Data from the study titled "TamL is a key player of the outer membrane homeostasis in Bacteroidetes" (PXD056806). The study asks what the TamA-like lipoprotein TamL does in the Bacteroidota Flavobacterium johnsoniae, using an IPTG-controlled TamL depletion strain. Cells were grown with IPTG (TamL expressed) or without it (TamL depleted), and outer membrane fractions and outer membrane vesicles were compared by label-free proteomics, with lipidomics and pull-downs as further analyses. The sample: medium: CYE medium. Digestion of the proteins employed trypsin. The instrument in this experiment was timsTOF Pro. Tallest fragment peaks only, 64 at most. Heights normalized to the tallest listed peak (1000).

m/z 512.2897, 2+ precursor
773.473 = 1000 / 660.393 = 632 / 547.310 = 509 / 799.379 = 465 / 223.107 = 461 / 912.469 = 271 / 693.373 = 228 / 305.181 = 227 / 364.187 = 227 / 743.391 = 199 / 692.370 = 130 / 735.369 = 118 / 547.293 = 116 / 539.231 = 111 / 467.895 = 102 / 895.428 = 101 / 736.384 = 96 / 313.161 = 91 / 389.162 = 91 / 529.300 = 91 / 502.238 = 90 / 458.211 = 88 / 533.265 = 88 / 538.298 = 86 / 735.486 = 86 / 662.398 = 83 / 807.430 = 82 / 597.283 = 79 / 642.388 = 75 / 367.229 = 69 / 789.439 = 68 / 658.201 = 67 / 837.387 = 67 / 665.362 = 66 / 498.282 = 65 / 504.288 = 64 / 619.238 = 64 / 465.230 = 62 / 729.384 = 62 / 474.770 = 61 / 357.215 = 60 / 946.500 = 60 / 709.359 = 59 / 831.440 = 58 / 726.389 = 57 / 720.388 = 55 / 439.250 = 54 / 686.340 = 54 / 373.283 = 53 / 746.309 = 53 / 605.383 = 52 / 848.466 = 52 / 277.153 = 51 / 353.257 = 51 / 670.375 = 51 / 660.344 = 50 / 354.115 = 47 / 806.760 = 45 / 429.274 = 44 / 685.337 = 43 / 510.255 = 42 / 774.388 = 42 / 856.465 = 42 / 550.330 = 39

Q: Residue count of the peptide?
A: 9 residues in total.

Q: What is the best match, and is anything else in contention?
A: SYLIEITGK
Est. probability: 99%

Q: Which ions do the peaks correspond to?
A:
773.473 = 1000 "y7" / 660.393 = 632 "y6" / 547.310 = 509 "y5" / 799.379 = 465 "?" / 223.107 = 461 "a2" / 912.469 = 271 "?" / 693.373 = 228 "?" / 305.181 = 227 "y3" / 364.187 = 227 "b3" / 743.391 = 199 "?" / 692.370 = 130 "?" / 735.369 = 118 "?" / 547.293 = 116 "?" / 539.231 = 111 "?" / 467.895 = 102 "?" / 895.428 = 101 "?" / 736.384 = 96 "?" / 313.161 = 91 "?" / 389.162 = 91 "?" / 529.300 = 91 "y5-H2O" / 502.238 = 90 "?" / 458.211 = 88 "?" / 533.265 = 88 "?" / 538.298 = 86 "?" / 735.486 = 86 "?" / 662.398 = 83 "?" / 807.430 = 82 "?" / 597.283 = 79 "?" / 642.388 = 75 "y6-H2O" / 367.229 = 69 "?" / 789.439 = 68 "?" / 658.201 = 67 "?" / 837.387 = 67 "?" / 665.362 = 66 "?" / 498.282 = 65 "?" / 504.288 = 64 "?" / 619.238 = 64 "?" / 465.230 = 62 "?" / 729.384 = 62 "?" / 474.770 = 61 "?" / 357.215 = 60 "?" / 946.500 = 60 "?" / 709.359 = 59 "?" / 831.440 = 58 "?" / 726.389 = 57 "?" / 720.388 = 55 "?" / 439.250 = 54 "?" / 686.340 = 54 "?" / 373.283 = 53 "?" / 746.309 = 53 "?" / 605.383 = 52 "?" / 848.466 = 52 "?" / 277.153 = 51 "internal-YL" / 353.257 = 51 "?" / 670.375 = 51 "?" / 660.344 = 50 "?" / 354.115 = 47 "?" / 806.760 = 45 "?" / 429.274 = 44 "?" / 685.337 = 43 "?" / 510.255 = 42 "?" / 774.388 = 42 "?" / 856.465 = 42 "?" / 550.330 = 39 "?"

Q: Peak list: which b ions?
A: b3.

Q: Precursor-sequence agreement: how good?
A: Computed m/z 512.2897, giving 0.0 ppm error.